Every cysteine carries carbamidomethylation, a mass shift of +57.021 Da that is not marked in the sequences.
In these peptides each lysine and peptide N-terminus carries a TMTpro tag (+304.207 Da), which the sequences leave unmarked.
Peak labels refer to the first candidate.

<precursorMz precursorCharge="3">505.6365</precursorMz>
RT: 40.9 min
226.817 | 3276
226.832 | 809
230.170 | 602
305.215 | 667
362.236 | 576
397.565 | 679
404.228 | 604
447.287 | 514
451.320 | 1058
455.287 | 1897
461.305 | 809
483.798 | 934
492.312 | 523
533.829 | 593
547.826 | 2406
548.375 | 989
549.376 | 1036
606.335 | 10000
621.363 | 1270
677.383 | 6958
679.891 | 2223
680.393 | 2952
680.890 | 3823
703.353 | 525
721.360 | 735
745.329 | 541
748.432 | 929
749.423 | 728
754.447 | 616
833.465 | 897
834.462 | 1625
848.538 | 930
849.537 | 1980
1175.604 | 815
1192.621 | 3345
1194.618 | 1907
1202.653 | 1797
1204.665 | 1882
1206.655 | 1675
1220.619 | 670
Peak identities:
- 305.215: whole tag
- 404.228: y3-17
- 455.287: b3^2
- 483.798: b4^2
- 547.826: b5^2
- 606.335: y5
- 621.363: b6^2
- 721.360: y6
Candidate: KGN[Deamidated]GQFVR 99%
PTMs: deamidation on N3
Elemental formula: C55[13C]14H113N15[15N]4O18
Theoretical neutral mass: 1513.8862 Da
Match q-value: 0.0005
Protein's organism: Bdellovibrio bacteriovorus
Neutral mass: 1513.888 Da

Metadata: Digestion of the proteins employed trypsin. Instrument = Orbitrap Fusion Lumos.